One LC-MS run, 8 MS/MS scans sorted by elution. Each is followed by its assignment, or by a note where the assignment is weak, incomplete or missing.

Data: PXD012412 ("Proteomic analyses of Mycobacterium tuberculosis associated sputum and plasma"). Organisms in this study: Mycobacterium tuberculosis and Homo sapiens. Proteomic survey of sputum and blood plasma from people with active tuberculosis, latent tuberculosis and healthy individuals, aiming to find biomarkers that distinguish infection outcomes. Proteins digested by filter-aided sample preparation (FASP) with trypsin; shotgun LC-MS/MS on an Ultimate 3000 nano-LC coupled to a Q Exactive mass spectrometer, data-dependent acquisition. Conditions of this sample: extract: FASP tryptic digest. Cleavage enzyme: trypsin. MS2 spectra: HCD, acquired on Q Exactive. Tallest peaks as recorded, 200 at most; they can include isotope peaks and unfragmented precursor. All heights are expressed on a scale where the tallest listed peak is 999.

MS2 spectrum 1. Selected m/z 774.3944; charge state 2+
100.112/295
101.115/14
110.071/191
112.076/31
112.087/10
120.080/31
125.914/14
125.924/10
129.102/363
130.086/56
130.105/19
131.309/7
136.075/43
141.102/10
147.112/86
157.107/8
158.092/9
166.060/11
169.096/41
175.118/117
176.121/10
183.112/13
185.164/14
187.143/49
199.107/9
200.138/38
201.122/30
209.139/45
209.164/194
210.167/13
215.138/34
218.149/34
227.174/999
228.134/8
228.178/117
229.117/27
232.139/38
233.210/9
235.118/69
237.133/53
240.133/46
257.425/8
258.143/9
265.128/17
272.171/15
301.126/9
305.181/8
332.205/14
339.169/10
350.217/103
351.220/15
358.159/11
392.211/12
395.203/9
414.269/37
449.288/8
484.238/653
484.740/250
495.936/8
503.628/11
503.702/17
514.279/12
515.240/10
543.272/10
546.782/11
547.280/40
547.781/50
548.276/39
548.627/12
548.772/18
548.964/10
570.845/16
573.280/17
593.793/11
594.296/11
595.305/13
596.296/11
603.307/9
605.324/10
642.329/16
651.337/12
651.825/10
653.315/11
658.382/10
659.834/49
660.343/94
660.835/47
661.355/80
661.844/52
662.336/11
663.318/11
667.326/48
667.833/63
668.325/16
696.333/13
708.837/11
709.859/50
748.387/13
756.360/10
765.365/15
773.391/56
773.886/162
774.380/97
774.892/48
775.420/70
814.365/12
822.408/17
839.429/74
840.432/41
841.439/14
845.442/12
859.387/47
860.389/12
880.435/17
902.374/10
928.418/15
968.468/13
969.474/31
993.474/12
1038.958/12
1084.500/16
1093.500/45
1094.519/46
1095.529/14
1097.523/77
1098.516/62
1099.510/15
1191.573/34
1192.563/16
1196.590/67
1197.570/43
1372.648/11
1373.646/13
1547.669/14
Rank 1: VEKPTC(pam)ANGYPAVK
Confidence: 0.35
Peaks accounted for: y1-H2O = 129.102, y12 2+ = 660.343, y1 = 147.112, y1-NH3 = 130.086, y10 = 1094.519, Imm-Y = 136.075, y4 = 414.269, y11 = 1191.573, a2 = 201.122, b2 = 229.117, y1-H2O iso1 = 130.105, y10 iso1 = 1095.529, y7 = 748.387, y12-H2O 2+ = 651.337, y9 = 993.474, y11 2+ = 596.296, y12-NH3 2+ = 651.825

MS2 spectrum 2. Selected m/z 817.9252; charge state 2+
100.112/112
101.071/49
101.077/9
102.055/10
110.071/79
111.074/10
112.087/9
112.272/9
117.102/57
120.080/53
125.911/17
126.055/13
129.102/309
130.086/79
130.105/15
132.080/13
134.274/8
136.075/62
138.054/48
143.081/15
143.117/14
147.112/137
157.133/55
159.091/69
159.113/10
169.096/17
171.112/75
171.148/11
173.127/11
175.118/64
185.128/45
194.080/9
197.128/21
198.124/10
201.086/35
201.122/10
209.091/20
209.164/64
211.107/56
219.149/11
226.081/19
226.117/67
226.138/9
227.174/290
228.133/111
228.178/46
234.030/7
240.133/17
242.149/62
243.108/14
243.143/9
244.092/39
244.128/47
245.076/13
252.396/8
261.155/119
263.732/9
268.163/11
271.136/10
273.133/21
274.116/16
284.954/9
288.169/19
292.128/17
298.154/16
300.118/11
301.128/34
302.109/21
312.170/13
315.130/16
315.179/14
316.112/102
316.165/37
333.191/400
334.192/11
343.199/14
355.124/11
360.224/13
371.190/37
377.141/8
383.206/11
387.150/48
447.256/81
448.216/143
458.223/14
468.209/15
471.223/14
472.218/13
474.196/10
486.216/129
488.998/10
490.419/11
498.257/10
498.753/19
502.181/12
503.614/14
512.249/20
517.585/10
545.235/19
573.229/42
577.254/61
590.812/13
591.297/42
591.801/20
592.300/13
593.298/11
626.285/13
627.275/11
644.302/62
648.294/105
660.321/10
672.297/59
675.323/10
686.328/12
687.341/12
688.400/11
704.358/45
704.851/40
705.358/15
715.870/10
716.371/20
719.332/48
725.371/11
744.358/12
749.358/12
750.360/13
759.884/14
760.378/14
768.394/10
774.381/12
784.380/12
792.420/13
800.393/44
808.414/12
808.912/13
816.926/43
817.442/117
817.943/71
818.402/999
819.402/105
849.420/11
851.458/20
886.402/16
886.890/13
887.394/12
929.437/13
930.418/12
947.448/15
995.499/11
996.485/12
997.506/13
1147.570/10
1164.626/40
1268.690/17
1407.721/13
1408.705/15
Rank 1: VQNEANKYQISVNK
Confidence: 0.99
Elemental formula: C70H115N21O24 | Monoisotopic mass: 1633.8424 Da | Backbone bonds with an ion: 9 of 13 | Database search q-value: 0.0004 | Protein: Fibrinogen beta chain (FGB, P02675) | Peptide ends: one end was not made by the enzyme | Stretches of unproven order: N3-E4, A5-K7, Q9-I10
Peaks accounted for: y1-H2O = 129.102, y1 = 147.112, y2 = 261.155, b2 = 228.133, y4 = 447.256, y1-NH3 = 130.086, Imm-Y = 136.075, b2-NH3 = 211.107, Imm-Q = 101.071, y2-NH3 = 244.128, y12 2+ = 704.358, y10 = 1164.626, y7 = 851.458, NEA internal = 315.130, b8 = 947.448, y1-H2O iso1 = 130.105, y13-NH3 2+ = 759.884, b4 = 471.223, y3-NH3 = 343.199, y12 = 1407.721, precursor-H2O 2+ = 808.912, b8-H2O = 929.437, y3 = 360.224, b8-NH3 = 930.418, b7 = 784.380, y6 = 688.400, y13 2+ = 768.394, Imm-E = 102.055, y2-H2O = 243.143

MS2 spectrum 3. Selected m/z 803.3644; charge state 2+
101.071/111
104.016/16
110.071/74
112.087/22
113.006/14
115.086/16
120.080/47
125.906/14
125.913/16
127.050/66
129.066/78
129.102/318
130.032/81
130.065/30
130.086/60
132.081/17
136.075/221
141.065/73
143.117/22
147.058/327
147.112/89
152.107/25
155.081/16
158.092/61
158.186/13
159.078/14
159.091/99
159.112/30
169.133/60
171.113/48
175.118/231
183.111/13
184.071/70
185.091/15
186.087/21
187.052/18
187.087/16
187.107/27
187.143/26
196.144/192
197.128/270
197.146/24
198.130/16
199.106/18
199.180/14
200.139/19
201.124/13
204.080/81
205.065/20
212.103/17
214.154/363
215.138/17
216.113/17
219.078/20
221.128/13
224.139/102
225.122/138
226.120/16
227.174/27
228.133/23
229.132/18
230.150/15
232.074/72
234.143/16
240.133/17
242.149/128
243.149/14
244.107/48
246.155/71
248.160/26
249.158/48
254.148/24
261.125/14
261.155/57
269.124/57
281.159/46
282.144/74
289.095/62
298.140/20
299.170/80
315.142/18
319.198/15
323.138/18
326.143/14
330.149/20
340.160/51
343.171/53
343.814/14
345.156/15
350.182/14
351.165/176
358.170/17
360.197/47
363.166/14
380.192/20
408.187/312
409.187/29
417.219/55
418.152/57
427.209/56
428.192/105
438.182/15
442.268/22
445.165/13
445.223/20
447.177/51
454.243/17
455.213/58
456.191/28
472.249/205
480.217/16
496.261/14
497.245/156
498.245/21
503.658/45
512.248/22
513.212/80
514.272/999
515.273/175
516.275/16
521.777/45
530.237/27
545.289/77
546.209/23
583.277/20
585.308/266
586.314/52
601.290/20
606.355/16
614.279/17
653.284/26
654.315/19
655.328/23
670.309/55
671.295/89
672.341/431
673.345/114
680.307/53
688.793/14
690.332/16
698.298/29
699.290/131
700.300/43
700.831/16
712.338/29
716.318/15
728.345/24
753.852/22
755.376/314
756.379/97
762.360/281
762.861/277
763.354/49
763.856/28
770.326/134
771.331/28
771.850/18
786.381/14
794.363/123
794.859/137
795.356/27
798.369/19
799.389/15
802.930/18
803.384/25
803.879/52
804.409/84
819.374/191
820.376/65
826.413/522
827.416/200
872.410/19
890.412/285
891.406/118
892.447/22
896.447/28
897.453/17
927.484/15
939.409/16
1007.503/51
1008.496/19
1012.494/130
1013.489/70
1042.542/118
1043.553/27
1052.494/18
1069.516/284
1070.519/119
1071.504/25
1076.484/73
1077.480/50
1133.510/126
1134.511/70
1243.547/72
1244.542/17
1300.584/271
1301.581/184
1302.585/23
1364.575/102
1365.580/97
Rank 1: QLGC(pam)GWAM(ox)SAPGNAR
Confidence: 0.90
Elemental formula: C66H104N22O21S2 | Monoisotopic mass: 1604.7188 Da | Backbone bonds with an ion: 13 of 14 | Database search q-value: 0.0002 | Protein: Scavenger receptor cysteine-rich domain-containing protein DMBT1 (DMBT1, Q9UGM3) | Stretches of unproven order: Q1-L2
Peaks accounted for: y5 = 514.272, y9-CH4SO = 826.413, y7 = 672.341, a2 = 214.154, y8-CH4SO = 755.376, y9 = 890.412, y11-CH4SO = 1069.516, y13-CH4SO = 1300.584, y6 = 585.308, y1 = 175.118, y9-CH4SO iso1 = 827.416, y8 = 819.374, y13-CH4SO iso1 = 1301.581, y5 iso1 = 515.273, y5-NH3 = 497.245, b2-NH3 = 225.122, precursor-H2O 2+ iso1 = 794.859, b7-NH3 = 770.326, b6-NH3 = 699.290, y10-CH4SO = 1012.494, b2 = 242.149, y11 = 1133.510, precursor-H2O 2+ = 794.363, y11-CH4SO iso1 = 1070.519, y7 iso1 = 673.345, a1 = 101.071, b2-H2O = 224.139, y13 = 1364.575, Imm-W = 159.091, y8-CH4SO iso1 = 756.379, y13 iso1 = 1365.580, GC(pam)-CO internal = 204.080, b3 = 299.170, b5-NH3 = 513.212, b3-NH3 = 282.144, y10 = 1076.484, GC(pam) internal = 232.074, y2 = 246.155, y10-CH4SO iso1 = 1013.489, y11 iso1 = 1134.511, y8 iso1 = 820.376, GC(pam)G internal = 289.095, y1-NH3 = 158.092, C(pam)GW internal = 418.152, PGN internal = 269.124, y4 = 417.219, y3-NH3 = 343.171, y6 iso1 = 586.314, APGN internal = 340.160, y10 iso1 = 1077.480, GW internal = 244.107, LG internal = 171.113, y3 = 360.197, b3-H2O = 281.159, b6-NH3 iso1 = 700.300, b4-NH3 = 456.191, b7-NH3 iso1 = 771.331, b5 = 530.237, precursor-H2O 2+ iso2 = 795.356, y13-CH4SO iso2 = 1302.585, LG-CO internal = 143.117, Imm-R-NH3 = 112.087, y5-NH3 iso1 = 498.245, NA internal = 186.087, AM(ox) internal = 219.078, GWA internal = 315.142, y2-NH3 = 229.132, GW-CO internal = 216.113, APG internal = 226.120, PG internal = 155.081, y5 iso2 = 516.275, b6 = 716.318, LGC(pam) internal = 345.156

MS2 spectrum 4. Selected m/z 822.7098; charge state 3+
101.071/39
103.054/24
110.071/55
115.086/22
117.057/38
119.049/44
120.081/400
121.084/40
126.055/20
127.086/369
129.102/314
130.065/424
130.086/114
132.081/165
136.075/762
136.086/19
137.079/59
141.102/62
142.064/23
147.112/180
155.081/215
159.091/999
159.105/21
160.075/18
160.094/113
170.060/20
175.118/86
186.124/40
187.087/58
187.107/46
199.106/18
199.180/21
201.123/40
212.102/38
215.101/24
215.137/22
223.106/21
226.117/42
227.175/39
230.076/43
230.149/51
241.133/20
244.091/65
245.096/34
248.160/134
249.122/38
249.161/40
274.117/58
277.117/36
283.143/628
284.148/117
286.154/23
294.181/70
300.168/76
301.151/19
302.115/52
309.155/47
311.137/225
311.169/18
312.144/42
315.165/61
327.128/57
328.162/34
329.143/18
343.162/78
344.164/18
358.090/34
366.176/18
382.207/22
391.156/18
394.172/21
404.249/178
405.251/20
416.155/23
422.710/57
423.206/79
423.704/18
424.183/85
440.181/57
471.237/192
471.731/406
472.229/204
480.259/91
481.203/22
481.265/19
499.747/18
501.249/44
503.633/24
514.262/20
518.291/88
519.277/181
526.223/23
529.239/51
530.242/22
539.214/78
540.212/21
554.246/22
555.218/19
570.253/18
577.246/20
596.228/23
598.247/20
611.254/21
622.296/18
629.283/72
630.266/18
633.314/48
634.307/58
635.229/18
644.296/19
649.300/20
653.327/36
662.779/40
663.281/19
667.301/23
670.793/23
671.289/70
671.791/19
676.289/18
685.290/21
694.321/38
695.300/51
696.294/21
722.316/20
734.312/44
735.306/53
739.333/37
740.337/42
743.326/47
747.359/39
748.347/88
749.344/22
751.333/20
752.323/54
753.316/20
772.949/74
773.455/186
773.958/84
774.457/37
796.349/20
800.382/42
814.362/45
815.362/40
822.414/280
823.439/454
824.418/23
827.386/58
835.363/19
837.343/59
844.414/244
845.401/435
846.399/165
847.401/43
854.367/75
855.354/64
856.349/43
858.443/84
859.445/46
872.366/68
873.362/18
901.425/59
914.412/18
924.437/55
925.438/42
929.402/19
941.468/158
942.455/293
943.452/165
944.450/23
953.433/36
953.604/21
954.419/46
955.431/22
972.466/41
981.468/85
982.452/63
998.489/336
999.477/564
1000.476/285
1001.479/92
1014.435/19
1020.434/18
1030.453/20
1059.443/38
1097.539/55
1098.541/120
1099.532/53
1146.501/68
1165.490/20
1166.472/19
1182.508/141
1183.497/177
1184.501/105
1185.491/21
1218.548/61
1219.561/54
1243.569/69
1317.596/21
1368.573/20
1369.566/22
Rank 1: YFENGKDVNDWVGPPNDN(deam)GVTK
Confidence: 0.85
Lower-ranked matches: YFENGKDVNDWVGPPN(deam)DNGVTK (prob. 0.05)
Elemental formula: C109H156N28O38 | Monoisotopic mass: 2465.1135 Da | Backbone bonds with an ion: 17 of 21 | Protein: Alpha-amylase 1A (AMY1A, P0DUB6) | Stretches of unproven order: Y1-F2, N4-G5, N9-D10, G19-V20
Peaks accounted for for the leading candidate: Imm-W = 159.091, Imm-Y = 136.075, a2 = 283.143, y10 = 999.477, y8 = 845.401, y9 2+ = 471.731, Imm-F = 120.081, GP-CO internal = 127.086, y1-H2O = 129.102, y9 = 942.455, y10 iso1 = 1000.476, b2 = 311.137, GP internal = 155.081, y9 2+ iso1 = 472.229, y5 = 519.277, y1 = 147.112, y4 = 404.249, y9 iso1 = 943.452, y8 iso1 = 846.399, b10 = 1182.508, y2 = 248.160, y11 = 1098.541, a2 iso1 = 284.148, y1-NH3 = 130.086, Imm-W iso1 = 160.094, y10 iso2 = 1001.479, y7 = 748.347, y10-H2O = 981.468, PPND internal = 424.183, y8 2+ = 423.206, NGK internal = 300.168, b7 = 854.367, EN internal = 244.091, y10-NH3 = 982.452, Imm-Y iso1 = 137.079, b7-NH3 = 837.343, DW-CO internal = 274.117, y6 = 634.307, y8-H2O = 827.386, PND internal = 327.128, b3 = 440.181, y9-H2O = 924.437, DW internal = 302.115, y2-H2O = 230.149, PPN internal = 309.155, DV-CO internal = 187.107, y8 iso2 = 847.401, ND internal = 230.076, a8 = 925.438, b2 iso1 = 312.144, GK internal = 186.124, VT internal = 201.123, y2 iso1 = 249.161, Imm-F iso1 = 121.084, PN internal = 212.102, FE-CO internal = 249.122, b6 = 739.333, FE internal = 277.117, b8 = 953.433, DV internal = 215.101, WV internal = 286.154, PPNDN(deam)G internal = 596.228, NDW internal = 416.155, y9 iso2 = 944.450, b11 iso1 = 1369.566, y7 iso1 = 749.344, b5 = 611.254, b6-NH3 = 722.316, b10-NH3 = 1165.490, y4 iso1 = 405.251, PNDN(deam)GV internal = 598.247, b11 = 1368.573, GKD internal = 301.151, b11-NH3 2+ = 676.289, y8 2+ iso1 = 423.704, GPPN internal = 366.176, DVN internal = 329.143

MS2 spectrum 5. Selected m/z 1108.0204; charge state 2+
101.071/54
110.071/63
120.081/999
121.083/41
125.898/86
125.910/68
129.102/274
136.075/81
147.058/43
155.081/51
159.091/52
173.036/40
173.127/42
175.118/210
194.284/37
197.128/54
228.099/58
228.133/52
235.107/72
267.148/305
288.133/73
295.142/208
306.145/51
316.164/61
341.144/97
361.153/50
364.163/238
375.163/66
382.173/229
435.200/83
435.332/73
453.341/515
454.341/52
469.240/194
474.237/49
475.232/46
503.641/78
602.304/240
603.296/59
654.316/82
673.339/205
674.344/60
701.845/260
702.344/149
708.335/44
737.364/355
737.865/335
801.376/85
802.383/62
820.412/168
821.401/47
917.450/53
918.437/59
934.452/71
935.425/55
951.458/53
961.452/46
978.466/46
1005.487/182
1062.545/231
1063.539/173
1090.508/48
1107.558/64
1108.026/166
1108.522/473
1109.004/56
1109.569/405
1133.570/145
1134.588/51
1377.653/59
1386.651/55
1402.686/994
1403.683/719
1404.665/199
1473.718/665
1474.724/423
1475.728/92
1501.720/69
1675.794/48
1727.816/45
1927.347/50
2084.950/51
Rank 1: FFSASCVPGADKGQFPNLC(pam)R
Confidence: 0.35
Peaks accounted for: Imm-F = 120.081, y13 = 1473.718, y13 iso1 = 1474.724, y13 2+ = 737.364, y13 2+ iso1 = 737.865, a2 = 267.148, b3-H2O = 364.163, b3 = 382.173, y1 = 175.118, b2 = 295.142, y5 = 673.339, PGADK internal = 469.240, y8 = 1005.487, y6 = 820.412, y9 = 1133.570, PGAD internal = 341.144, y13 iso2 = 1475.728, b4-H2O = 435.200, FSA-H2O internal = 288.133, FS internal = 235.107, y5 iso1 = 674.344, VP internal = 197.128, Imm-Q = 101.071, NL internal = 228.133, FSA internal = 306.145, PG internal = 155.081, ASCV internal = 361.153, y15 = 1675.794, Imm-F iso1 = 121.083

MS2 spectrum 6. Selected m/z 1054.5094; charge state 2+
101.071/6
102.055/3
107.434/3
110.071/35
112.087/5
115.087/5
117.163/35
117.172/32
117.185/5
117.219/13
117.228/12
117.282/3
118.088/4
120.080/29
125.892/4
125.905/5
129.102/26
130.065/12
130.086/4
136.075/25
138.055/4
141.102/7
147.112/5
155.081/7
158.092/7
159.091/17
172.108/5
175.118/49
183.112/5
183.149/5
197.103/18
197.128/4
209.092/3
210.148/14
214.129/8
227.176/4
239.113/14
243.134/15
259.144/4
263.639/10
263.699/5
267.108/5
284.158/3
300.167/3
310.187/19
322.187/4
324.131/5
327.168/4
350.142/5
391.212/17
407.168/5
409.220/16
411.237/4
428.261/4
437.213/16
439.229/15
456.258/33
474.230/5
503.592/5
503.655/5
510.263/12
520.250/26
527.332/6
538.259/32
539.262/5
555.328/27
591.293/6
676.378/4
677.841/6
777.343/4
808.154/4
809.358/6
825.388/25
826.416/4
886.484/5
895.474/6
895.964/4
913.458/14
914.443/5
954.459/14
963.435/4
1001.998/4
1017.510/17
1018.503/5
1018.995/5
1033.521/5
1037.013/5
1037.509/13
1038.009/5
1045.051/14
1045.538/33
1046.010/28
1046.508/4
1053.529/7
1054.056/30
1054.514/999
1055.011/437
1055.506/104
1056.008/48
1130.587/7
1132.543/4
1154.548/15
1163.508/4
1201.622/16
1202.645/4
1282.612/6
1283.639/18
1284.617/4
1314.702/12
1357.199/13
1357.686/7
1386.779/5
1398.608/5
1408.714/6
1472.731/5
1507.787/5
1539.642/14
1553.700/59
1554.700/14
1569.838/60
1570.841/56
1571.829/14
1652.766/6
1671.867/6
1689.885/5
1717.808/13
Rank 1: GRLEVPC(pam)QSLEAYAELCR
Confidence: 0.75
Peaks accounted for: precursor 2+ = 1054.514, precursor 2+ iso1 = 1055.011, precursor 2+ iso2 = 1055.506, y13 = 1553.700, y1 = 175.118, precursor 2+ iso3 = 1056.008, b4 = 456.258, precursor-NH3 2+ = 1046.010, b5 = 555.328, y4 = 520.250, y7 = 825.388, Imm-Y = 136.075, b3-NH3 = 310.187, b2-NH3 = 197.103, b11 = 1283.639, y3 = 391.212, y17-NH3 2+ = 1017.510, y10 = 1154.548, b4-NH3 = 439.229, y13 iso1 = 1554.700, b15 = 1717.808, b2 = 214.129, y1-NH3 = 158.092, b12 2+ = 677.841, a5 = 527.332, y5 = 591.293, Imm-Q = 101.071, y11 = 1282.612, y14 = 1652.766, Imm-R-NH3 = 112.087, a4 = 428.261, b7 = 826.416, precursor-NH3 2+ iso1 = 1046.508, y13 2+ = 777.343, Imm-E = 102.055

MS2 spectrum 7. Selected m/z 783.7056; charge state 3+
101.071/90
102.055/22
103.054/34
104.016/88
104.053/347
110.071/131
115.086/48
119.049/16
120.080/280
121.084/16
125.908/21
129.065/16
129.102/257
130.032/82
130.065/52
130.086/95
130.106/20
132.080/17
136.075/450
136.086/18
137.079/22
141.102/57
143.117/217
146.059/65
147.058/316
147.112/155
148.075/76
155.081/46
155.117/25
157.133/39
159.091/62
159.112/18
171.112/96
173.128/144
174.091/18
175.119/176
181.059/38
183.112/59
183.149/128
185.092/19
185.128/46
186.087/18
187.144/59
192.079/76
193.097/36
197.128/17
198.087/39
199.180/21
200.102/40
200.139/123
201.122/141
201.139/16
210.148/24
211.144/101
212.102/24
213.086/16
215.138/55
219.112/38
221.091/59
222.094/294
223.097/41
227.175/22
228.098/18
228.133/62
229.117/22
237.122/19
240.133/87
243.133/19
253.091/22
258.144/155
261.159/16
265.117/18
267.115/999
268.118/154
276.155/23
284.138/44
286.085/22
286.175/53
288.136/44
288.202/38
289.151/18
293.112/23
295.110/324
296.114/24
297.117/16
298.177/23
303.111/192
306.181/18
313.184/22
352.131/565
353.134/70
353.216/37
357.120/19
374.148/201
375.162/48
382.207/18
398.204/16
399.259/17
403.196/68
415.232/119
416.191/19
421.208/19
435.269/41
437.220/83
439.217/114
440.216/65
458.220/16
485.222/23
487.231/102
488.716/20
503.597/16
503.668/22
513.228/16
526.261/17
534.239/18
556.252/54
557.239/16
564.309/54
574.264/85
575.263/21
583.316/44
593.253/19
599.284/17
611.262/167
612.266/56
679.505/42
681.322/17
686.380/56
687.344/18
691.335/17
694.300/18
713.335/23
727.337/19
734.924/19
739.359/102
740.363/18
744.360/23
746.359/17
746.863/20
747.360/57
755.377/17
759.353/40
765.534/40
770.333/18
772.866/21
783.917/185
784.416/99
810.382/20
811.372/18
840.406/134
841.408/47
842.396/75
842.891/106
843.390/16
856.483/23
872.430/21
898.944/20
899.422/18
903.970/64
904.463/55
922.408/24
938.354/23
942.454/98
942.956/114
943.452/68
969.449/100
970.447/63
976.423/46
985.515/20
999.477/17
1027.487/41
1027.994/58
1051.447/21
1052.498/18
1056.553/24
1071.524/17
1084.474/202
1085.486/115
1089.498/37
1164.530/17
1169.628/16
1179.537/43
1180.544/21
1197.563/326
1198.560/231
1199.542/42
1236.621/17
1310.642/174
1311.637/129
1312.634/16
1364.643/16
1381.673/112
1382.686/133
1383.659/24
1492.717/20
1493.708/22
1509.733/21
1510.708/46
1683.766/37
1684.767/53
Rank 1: no peptide assigned

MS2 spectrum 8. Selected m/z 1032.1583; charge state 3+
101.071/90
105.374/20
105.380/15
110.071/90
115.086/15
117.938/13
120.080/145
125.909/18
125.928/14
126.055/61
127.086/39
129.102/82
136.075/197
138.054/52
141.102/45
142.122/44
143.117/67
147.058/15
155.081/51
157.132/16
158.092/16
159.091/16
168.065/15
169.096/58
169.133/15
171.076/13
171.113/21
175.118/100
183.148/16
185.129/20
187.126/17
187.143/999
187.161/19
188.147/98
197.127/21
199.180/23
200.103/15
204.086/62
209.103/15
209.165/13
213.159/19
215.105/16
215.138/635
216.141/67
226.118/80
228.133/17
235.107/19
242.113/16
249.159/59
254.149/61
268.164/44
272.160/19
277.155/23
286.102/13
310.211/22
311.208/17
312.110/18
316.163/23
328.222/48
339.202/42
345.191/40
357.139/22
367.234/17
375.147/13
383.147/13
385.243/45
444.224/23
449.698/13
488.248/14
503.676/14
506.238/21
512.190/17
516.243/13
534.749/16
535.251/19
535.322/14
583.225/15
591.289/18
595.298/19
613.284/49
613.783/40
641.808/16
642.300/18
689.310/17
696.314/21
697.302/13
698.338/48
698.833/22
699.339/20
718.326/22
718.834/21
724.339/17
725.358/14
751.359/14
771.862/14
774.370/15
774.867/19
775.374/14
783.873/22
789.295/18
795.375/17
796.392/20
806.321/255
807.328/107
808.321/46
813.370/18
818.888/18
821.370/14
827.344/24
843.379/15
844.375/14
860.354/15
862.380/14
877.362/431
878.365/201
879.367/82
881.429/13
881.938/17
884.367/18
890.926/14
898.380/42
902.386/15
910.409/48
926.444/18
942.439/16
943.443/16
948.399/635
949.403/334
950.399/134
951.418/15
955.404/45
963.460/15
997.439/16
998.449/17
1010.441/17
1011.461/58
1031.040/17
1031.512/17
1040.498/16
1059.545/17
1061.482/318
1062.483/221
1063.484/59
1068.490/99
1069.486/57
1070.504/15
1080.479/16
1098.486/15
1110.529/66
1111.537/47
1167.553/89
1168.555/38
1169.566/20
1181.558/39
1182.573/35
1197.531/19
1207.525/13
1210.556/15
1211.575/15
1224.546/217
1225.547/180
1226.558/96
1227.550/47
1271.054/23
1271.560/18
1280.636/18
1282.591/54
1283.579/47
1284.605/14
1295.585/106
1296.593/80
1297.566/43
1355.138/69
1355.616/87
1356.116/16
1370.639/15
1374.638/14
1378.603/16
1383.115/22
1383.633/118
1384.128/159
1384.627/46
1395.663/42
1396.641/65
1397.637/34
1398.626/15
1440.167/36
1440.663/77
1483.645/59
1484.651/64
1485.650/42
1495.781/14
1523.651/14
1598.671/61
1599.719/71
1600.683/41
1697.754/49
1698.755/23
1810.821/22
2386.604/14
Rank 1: no reliable match